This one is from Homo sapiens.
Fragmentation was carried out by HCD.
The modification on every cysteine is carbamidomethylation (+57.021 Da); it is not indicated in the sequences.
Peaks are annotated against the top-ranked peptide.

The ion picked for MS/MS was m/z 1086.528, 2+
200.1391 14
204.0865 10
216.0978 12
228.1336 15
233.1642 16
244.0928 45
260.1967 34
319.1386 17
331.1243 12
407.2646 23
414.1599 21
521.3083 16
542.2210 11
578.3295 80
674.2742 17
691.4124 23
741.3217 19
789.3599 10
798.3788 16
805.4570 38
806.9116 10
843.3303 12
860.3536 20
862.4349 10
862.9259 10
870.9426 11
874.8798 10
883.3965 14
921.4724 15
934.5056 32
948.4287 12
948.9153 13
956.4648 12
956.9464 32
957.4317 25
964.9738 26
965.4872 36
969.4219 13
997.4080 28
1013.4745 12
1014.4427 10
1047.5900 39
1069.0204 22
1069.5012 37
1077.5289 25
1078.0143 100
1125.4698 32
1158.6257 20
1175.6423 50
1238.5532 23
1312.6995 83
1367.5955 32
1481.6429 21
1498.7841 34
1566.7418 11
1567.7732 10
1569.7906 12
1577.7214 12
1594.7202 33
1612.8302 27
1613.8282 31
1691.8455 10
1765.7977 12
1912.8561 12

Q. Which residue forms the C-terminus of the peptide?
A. The residue is lysine (K).

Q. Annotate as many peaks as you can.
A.
200.1391,int. NI-CO
216.0978,a2
228.1336,int. NI
244.0928,b2
260.1967,y2
319.1386,int. GNF
331.1243,b3
407.2646,y3
414.1599,b4-H2O
521.3083,y4
542.2210,b5-H2O
578.3295,y5
674.2742,b6
691.4124,y6
741.3217,b12++
789.3599,b13-NH3++
805.4570,y7
806.9116,y13++
843.3303,b7-NH3
860.3536,b7
862.4349,y14-NH3++
870.9426,y14++
874.8798,b15-NH3++
883.3965,b15++
921.4724,y15++
934.5056,y8
956.4648,y16-NH3++
969.4219,a8
997.4080,b8
1013.4745,b17++
1047.5900,y9
1077.5289,p-H2O++
1078.0143,p-NH3++
1125.4698,b9
1175.6423,y10
1238.5532,b10
1312.6995,y11
1367.5955,b11
1481.6429,b12
1498.7841,y12
1594.7202,b13
1612.8302,y13
1613.8282,y13 13C
1765.7977,b15
1912.8561,b16

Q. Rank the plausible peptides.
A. NESTQNWHQLENIGNFIK (high)

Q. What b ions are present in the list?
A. b2, b3, b6, b7, b8, b9, b10, b11, b12, b13, b15, b16 and b17.

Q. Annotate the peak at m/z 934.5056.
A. What appears at m/z 934.5056 is y8, namely the last 8 residues (ENIGNFIK), charge 1+.

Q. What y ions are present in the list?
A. y2, y3, y4, y5, y6, y7, y8, y9, y10, y11, y12, y13, y14 and y15.